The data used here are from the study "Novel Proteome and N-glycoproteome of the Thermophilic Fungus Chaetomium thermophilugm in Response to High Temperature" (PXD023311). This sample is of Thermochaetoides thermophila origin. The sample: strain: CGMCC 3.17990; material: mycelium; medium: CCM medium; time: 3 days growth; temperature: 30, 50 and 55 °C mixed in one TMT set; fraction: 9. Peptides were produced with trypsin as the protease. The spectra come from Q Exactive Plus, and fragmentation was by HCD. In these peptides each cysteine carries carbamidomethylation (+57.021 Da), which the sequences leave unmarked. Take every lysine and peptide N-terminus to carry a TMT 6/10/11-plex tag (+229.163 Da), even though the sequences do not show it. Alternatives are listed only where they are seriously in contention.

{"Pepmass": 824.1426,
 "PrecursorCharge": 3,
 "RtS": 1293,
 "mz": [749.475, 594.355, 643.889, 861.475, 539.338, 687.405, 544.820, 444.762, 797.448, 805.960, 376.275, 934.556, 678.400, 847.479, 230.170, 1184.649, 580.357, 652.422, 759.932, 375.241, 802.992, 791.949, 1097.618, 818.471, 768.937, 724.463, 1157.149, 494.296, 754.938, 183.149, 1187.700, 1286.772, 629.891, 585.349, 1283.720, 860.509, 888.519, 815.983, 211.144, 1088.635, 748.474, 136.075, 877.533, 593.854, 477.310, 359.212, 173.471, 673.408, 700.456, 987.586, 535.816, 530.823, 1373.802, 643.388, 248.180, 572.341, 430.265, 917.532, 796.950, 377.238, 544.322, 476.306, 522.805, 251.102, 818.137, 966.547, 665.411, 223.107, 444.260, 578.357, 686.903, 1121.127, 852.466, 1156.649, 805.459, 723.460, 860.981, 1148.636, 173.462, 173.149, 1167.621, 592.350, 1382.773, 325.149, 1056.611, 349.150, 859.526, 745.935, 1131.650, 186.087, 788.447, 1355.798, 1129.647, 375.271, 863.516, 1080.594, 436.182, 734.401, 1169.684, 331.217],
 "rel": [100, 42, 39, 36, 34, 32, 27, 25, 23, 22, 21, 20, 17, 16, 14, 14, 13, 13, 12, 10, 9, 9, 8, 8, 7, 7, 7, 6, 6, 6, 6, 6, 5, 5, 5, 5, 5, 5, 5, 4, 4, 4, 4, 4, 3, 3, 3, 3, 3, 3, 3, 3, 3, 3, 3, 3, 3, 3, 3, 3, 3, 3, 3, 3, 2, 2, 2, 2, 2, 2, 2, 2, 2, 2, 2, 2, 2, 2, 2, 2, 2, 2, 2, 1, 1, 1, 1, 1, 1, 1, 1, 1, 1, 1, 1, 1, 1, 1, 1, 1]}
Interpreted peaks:
- 376.275: y1 +K
- 539.338: y2 +Y
- 652.422: y3 +L
- 749.475: y4 +P
- 375.241: y4^2+
- 877.533: y5 +Q
- 934.556: y6 +G
- 1097.618: y7 +Y
- 1184.649: y8 +S
- 1283.720: y9 +V
- 791.949: y12^2+ +VTV
- 1056.611: y15^2+ +GKD
- 359.212: b1 +E
- 888.519: b4 +GKD
- 444.762: b4^2+
- 987.586: b5 +V
- 494.296: b5^2+
- 1088.635: b6 +T
- 544.820: b6^2+
- 1187.700: b7 +V
- 594.355: b7^2+
- 1286.772: b8 +V
- 643.889: b8^2+
- 1373.802: b9 +S
- 687.405: b9^2+
- 768.937: b10^2+ +Y
- 797.448: b11^2+ +G
- 861.475: b12^2+ +Q
- 966.547: b14^2+ +PL
- 860.509: y5-17
- 917.532: y6-17
- 1080.594: y7-17
- 1167.621: y8-17
- 535.816: b6-18^2+
- 1169.684: b7-18
- 585.349: b7-18^2+
- 1355.798: b9-18
- 678.400: b9-18^2+
- 759.932: b10-18^2+
- 788.447: b11-18^2+
- 852.466: b12-18^2+
- 331.217: a1
- 818.137: p-18^3+
- 818.471: p-17^3+
- 183.149: int PL-28
- 186.087: int GQ
- 211.144: int PL
- 223.107: int SY-28
- 251.102: int SY
- 349.150: int YGQ
- 436.182: int SYGQ
- 673.408: int KDVT
- 136.075: imm(Y)
- 230.170: whole tag
Match: EGKDVTVVSYGQPLYK - confident, 99%
Mods: only the fixed ones | Molecular formula: C105[13C]12H187N22[15N]3O32 | Calculated monoisotopic mass: 2469.4088 Da | Protein match: 2-oxoisovalerate dehydrogenase subunit beta, mitochondrial (CTHT_0041430, P9WF02) | Residues: 284-299 | Organism: Chaetomium thermophilum | Measured neutral mass: 2469.406 Da